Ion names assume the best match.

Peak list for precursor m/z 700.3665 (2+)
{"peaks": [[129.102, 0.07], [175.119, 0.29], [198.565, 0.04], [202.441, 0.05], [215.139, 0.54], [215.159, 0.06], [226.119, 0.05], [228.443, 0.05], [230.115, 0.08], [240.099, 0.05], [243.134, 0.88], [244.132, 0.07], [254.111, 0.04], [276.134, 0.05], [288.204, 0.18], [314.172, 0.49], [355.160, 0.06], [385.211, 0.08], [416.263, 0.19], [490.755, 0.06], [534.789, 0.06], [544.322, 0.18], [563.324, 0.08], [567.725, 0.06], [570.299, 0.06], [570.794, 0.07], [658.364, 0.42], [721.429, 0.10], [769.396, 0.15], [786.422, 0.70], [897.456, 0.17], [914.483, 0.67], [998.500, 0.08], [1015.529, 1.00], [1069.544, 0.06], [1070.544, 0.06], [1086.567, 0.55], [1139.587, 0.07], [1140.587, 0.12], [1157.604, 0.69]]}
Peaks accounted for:
175.119: y1
288.204: y2
416.263: y3
544.322: y4
658.364: y5
786.422: y6
914.483: y7
1015.529: y8
1086.567: y9
1157.604: y10
243.134: b2
314.172: b3
385.211: b4
769.396: y6-NH3
897.456: y7-NH3
998.500: y8-NH3
1069.544: y9-NH3
1139.587: y10-H2O
1140.587: y10-NH3
570.299: y10-H2O^2
570.794: y10-NH3^2
215.139: a2
226.119: internal AAT-H2O
230.115: internal TQ
244.132: internal AAT
1070.544: y9-NH3 M+1
Proposed peptide: LEAATQQNQQLR
Assignment confidence: 0.99
Alternative assignments: none
Molecular formula: C57H98N20O21
Monoisotopic mass: 1398.7215 Da
Precursor mass error: -2.2 ppm
Protein: Golgin subfamily A member 2 (GOLGA2, Q08379)
Protein positions: 675-686
Observed mass: 1398.718 Da
Order taken from the database: L1-E2

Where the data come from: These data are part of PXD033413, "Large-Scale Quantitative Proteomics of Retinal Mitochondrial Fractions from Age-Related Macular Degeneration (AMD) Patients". The sample was prepared from Homo sapiens. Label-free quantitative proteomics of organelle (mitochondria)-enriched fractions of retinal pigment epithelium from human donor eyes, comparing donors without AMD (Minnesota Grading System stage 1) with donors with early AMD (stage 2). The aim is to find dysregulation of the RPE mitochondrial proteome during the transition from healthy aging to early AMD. Sample conditions: material: retinal pigment epithelium, organelle-enriched fraction; clinical group: early AMD (Minnesota Grading System stage 2). The protein sample was treated with trypsin for digestion. Spectrometer: Orbitrap Fusion Lumos.